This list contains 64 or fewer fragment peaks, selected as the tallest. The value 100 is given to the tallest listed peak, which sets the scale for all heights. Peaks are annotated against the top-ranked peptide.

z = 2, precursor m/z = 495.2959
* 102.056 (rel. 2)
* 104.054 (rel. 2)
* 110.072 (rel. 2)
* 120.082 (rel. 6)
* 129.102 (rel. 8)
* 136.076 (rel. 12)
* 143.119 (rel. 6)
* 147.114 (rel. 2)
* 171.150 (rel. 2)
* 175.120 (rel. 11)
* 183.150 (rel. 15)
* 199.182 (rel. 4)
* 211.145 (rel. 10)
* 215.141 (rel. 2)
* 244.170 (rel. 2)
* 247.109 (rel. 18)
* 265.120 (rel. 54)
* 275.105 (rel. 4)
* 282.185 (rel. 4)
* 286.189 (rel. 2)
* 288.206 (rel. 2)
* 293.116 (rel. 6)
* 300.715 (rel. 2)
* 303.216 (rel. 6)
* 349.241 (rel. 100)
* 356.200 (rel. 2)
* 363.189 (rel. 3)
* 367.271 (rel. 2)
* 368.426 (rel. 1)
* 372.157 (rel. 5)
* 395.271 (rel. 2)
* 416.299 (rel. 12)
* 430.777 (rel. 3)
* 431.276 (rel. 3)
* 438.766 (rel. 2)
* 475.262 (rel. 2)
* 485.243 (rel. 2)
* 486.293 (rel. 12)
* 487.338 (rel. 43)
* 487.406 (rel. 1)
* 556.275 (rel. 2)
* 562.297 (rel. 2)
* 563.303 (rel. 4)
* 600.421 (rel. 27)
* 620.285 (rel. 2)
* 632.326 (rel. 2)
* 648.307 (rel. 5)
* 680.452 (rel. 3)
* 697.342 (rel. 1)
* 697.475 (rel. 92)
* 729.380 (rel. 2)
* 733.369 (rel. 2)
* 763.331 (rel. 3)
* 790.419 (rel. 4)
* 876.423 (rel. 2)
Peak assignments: 102.056 = a(1); 136.076 = immonium Y; 175.120 = y(1); 183.150 = internal-PL-CO; 211.145 = internal-PL; 244.170 = y(4)++; 265.120 = a(2); 275.105 = b(2)-H2O; 282.185 = internal-PLA; 286.189 = y(2)-NH3; 293.116 = b(2); 300.715 = y(5)++; 303.216 = y(2); 349.241 = y(6)++; 372.157 = b(3)-H2O; 416.299 = y(3); 430.777 = y(7)++; 485.243 = b(4)-H2O; 486.293 = parent-H2O++; 487.338 = y(4); 556.275 = b(5)-H2O; 600.421 = y(5); 680.452 = y(6)-NH3; 697.475 = y(6)
Proposed peptides:
- EYPLAIKR, 99%
Modifications: none
Formula: C46H76N12O12
Monoisotopic mass: 988.5706 Da
Precursor error: +6.7 ppm
Bonds covered: 7 of 7
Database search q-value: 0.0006
Source protein: NADH-quinone oxidoreductase subunit F (C3Y92_00835, A0A4P6HFD4)
Residues: 132-139
Specificity: one end was not made by the enzyme
Order not shown by the fragments: none

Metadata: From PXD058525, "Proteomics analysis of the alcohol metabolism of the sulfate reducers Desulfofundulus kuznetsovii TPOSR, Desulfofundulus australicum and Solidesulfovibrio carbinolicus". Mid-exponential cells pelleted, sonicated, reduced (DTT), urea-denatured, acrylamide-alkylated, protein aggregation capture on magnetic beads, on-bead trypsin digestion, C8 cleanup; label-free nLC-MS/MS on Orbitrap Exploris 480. Conditions of this sample: material: cells; genotype: wild type; treatment: electron donor: methanol; dose: 20 mM; medium: sulfate basal medium with cobalt and vitamin B12; time: mid-exponential phase. Enzyme used for proteolysis: trypsin. Run on Orbitrap Exploris 480, fragmented with HCD.